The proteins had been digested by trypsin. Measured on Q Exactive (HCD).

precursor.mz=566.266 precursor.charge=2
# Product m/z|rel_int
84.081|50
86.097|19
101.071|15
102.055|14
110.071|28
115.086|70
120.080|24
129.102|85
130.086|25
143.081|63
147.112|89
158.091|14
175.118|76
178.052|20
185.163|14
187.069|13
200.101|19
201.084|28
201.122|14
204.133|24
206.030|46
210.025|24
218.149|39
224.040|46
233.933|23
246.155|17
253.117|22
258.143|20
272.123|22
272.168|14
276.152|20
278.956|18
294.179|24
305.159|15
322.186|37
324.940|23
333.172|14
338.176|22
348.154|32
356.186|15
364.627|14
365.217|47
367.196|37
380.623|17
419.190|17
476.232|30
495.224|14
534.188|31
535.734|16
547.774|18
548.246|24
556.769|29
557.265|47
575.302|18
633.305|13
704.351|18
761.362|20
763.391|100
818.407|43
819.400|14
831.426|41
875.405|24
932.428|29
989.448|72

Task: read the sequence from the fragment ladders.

Since the precursor at m/z 566.266 has charge 2+, its neutral mass is 1130.517 Da.

The y series goes from the C-terminus, and its starting value is water plus a proton (19.018):
y1 147.112: +128.094 = K
y2 276.152: +129.040 = E
y4 476.232: +200.080 = a gap, perhaps A + E
y5 575.302: +99.070 = V
y(n) 761.362: +186.060 = a gap, perhaps W, or A + D, or E + G
y(n) 875.405: +114.043 = tentatively N, or G + G
y(n) 932.428: +57.023 = G
y(n) 989.448: +57.020 = G
MH+ - last y ion: 142.08 = tentatively A + A

The b series is read from the N-terminus and starts from a proton (1.007):
b2 143.081: +142.074 = tentatively A + A
b3 200.101: +57.020 = G

What the steps support is <gap 142.074>GG<gap 114.043><gap 186.060>V<gap 200.080>EK; they leave the rest open.

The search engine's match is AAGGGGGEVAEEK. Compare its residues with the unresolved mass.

- AA: calculated 142.074, observed 142.074
- GG: calculated 114.043, observed 114.043
- GE: calculated 186.064, observed 186.060
- AE: calculated 200.080, observed 200.080
Its calculated mass is 1130.520 Da, and the precursor gives 1130.517.

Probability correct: 99%
Peaks accounted for: 84.081 Imm-K-NH3; 102.055 Imm-E; 115.086 a_2; 129.102 y_1-H2O; 130.086 y_1-NH3; 143.081 b_2; 147.112 y_1; 200.101 b_3; 258.143 y_2-H2O; 276.152 y_2; 476.232 y_4; 495.224 y_11++; 557.265 parent-H2O++; 575.302 y_5; 761.362 y_7; 875.405 y_9; 932.428 y_10; 989.448 y_11